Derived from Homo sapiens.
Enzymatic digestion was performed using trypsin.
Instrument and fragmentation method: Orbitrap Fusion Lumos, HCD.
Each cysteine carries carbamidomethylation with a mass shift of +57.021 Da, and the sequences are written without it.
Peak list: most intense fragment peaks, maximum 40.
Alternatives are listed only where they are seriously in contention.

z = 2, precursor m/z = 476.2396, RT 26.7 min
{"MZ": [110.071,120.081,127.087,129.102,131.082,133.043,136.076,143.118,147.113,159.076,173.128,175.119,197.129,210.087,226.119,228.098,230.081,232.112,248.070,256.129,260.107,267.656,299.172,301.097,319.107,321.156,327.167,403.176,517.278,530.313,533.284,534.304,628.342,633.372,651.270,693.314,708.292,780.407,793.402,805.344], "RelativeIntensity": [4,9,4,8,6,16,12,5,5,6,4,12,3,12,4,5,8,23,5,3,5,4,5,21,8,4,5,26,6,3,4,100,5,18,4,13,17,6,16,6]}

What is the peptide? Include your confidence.
ASCVPVYR (confident)

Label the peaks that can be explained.
mz,ion
175.12,y1
534.30,y4
267.66,y4^2
633.37,y5
793.40,y6
159.08,b2
319.11,b3
321.16,y2-17
517.28,y4-17
301.10,b3-18
131.08,a2
197.13,internal VP
232.11,internal CV-28
248.07,internal SC
260.11,internal CV
133.04,immonium C(cam)
136.08,immonium Y

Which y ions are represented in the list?
y1, y4, y5 and y6.

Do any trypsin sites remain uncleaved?
No missed sites.

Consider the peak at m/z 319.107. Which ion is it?
The peak at m/z 319.107 is assigned to b3, which represents the first 3 residues (ASC), charge 1+.